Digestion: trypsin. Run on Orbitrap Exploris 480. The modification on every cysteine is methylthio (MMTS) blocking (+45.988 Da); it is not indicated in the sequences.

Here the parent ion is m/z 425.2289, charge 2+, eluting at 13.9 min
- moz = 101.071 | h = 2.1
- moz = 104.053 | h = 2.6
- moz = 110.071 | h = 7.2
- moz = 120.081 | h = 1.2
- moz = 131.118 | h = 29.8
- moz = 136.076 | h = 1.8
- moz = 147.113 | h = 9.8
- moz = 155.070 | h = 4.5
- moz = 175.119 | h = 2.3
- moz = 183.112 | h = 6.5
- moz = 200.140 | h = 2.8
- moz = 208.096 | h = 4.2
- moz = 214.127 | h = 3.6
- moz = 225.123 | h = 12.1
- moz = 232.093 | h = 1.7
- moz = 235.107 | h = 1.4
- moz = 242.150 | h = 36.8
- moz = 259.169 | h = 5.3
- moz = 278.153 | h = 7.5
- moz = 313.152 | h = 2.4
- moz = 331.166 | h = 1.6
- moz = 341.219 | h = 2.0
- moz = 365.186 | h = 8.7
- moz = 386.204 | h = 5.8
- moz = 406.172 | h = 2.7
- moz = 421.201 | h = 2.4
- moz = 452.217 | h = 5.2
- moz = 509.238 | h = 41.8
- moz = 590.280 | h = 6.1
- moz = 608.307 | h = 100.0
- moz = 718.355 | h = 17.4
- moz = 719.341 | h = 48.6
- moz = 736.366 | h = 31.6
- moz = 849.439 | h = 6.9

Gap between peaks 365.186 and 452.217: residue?
The residue mass of serine (S) is 87.032, which matches the gap of 87.031.

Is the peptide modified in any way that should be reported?
No modification to report.

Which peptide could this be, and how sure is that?
IQVGSSMK - near certain

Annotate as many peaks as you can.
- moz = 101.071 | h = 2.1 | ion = immonium Q
- moz = 104.053 | h = 2.6 | ion = immonium M
- moz = 110.071 | h = 7.2 | ion = n/a
- moz = 120.081 | h = 1.2 | ion = n/a
- moz = 131.118 | h = 29.8 | ion = n/a
- moz = 136.076 | h = 1.8 | ion = n/a
- moz = 147.113 | h = 9.8 | ion = y1
- moz = 155.070 | h = 4.5 | ion = n/a
- moz = 175.119 | h = 2.3 | ion = n/a
- moz = 183.112 | h = 6.5 | ion = n/a
- moz = 200.140 | h = 2.8 | ion = n/a
- moz = 208.096 | h = 4.2 | ion = n/a
- moz = 214.127 | h = 3.6 | ion = n/a
- moz = 225.123 | h = 12.1 | ion = b2-NH3
- moz = 232.093 | h = 1.7 | ion = GSS internal
- moz = 235.107 | h = 1.4 | ion = n/a
- moz = 242.150 | h = 36.8 | ion = b2
- moz = 259.169 | h = 5.3 | ion = n/a
- moz = 278.153 | h = 7.5 | ion = y2
- moz = 313.152 | h = 2.4 | ion = n/a
- moz = 331.166 | h = 1.6 | ion = n/a
- moz = 341.219 | h = 2.0 | ion = b3
- moz = 365.186 | h = 8.7 | ion = y3
- moz = 386.204 | h = 5.8 | ion = n/a
- moz = 406.172 | h = 2.7 | ion = n/a
- moz = 421.201 | h = 2.4 | ion = n/a
- moz = 452.217 | h = 5.2 | ion = y4
- moz = 509.238 | h = 41.8 | ion = y5
- moz = 590.280 | h = 6.1 | ion = n/a
- moz = 608.307 | h = 100.0 | ion = y6
- moz = 718.355 | h = 17.4 | ion = y7-H2O
- moz = 719.341 | h = 48.6 | ion = y7-NH3
- moz = 736.366 | h = 31.6 | ion = y7
- moz = 849.439 | h = 6.9 | ion = n/a

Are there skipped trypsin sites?
No site was missed.